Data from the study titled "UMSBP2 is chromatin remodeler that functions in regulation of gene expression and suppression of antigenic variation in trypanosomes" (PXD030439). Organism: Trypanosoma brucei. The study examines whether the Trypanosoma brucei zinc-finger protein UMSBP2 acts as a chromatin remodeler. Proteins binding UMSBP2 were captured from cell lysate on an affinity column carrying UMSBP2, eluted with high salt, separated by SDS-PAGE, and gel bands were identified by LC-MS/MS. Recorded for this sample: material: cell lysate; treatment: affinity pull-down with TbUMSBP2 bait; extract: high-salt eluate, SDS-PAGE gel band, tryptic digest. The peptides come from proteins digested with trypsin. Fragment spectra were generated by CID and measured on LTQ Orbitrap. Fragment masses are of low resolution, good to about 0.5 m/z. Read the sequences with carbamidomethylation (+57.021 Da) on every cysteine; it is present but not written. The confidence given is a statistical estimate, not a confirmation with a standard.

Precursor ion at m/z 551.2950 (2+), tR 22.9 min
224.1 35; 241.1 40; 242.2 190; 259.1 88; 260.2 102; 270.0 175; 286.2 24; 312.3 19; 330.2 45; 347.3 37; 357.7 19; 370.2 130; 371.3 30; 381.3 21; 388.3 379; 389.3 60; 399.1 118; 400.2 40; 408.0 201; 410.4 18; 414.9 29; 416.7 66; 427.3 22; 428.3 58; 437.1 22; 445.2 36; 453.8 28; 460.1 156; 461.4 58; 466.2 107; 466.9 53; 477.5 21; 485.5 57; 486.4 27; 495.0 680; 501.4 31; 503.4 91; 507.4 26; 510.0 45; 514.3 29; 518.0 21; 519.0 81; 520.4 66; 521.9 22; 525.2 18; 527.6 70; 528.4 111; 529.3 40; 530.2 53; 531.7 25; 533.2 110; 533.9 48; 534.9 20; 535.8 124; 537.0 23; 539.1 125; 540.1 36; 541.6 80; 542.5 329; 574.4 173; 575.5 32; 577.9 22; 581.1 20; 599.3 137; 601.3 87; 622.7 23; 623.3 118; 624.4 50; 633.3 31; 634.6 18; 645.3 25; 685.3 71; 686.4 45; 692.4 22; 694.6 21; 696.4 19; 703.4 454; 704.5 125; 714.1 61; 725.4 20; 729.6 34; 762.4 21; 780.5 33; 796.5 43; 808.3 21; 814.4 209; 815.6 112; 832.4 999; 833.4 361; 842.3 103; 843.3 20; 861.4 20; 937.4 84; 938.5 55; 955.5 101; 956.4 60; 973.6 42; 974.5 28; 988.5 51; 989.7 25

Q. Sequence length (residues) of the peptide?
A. 10 residues in total.

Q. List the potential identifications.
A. (+42.01)-AGVEEADKLK
ID confidence: very strong, 99%

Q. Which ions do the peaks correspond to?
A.
* 242.2 = a(3) or y(2)-H2O
* 260.2 = y(2)
* 270.0 = b(3)
* 370.2 = y(3)-H2O
* 388.3 = y(3)
* 389.3 = y(3) M+1
* 399.1 = b(4)
* 400.2 = b(4) M+1
* 466.2 = y(8)++
* 495.0 = y(9)++
* 503.4 = y(4)
* 542.5 = p-H2O++
* 574.4 = y(5)
* 575.5 = y(5) M+1
* 599.3 = b(6)
* 685.3 = y(6)-H2O
* 696.4 = b(7)-H2O
* 703.4 = y(6)
* 704.5 = y(6) M+1
* 814.4 = y(7)-H2O or a(8)
* 832.4 = y(7)
* 833.4 = y(7) M+1
* 842.3 = b(8)
* 843.3 = b(8) M+1
* 937.4 = b(9)-H2O
* 955.5 = b(9)
* 956.4 = b(9) M+1
* 988.5 = y(9)
* 989.7 = y(9) M+1

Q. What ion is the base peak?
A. That's y(7) at m/z 832.4, in other words the last 7 residues (EEADKLK), charge 1+.

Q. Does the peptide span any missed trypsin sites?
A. 1 missed, following K8.

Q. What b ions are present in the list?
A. b3, b4, b6, b8 and b9.

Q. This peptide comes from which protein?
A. Serine/threonine-protein phosphatase T (PPT1, Q388N2), residues 2 to 11.